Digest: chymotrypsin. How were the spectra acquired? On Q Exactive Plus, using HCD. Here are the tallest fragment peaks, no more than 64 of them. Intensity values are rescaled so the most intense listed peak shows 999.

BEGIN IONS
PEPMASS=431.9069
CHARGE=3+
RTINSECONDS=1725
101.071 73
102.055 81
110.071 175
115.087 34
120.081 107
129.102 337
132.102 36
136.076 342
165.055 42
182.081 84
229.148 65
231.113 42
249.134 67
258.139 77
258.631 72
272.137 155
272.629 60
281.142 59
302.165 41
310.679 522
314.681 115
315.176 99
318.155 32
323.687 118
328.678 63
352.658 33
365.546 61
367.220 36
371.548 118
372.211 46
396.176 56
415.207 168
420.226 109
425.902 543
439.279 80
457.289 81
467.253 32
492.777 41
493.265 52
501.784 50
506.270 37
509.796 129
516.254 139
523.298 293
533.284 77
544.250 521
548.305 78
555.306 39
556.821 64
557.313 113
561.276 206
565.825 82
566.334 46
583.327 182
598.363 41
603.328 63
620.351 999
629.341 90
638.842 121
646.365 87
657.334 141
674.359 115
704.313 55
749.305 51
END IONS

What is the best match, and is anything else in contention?
  QFRELPGRKY (confidence 99%)

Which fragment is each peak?
a1	101.071
imm(E)	102.055
imm(F)	120.081
imm(Y)	136.076
y1	182.081
b4-H2O++	272.137
b4-NH3++	272.629
b4++	281.142
y5-NH3++	302.165
y5++	310.679
b5-H2O++	328.678
y6++	367.220
b3-NH3	415.207
prec-H2O+++	425.902
PGRK internal	439.279
y4-NH3	506.270
y8++	509.796
y4	523.298
a4	533.284
b4-NH3	544.250
b9-NH3++	548.305
b9++	556.821
b4	561.276
y9++	583.327
y5-NH3	603.328
y5	620.351
a5	646.365
b5-NH3	657.334
b5	674.359

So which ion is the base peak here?
For m/z 620.351, the assignment is y5: the last 5 residues (PGRKY), charge 1+.

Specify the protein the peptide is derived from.
NADH dehydrogenase [ubiquinone] 1 alpha subcomplex subunit 10, mitochondrial (NDUFA10, O95299), residues 330 to 339.

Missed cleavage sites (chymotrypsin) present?
The number of missed sites is 1: after F2.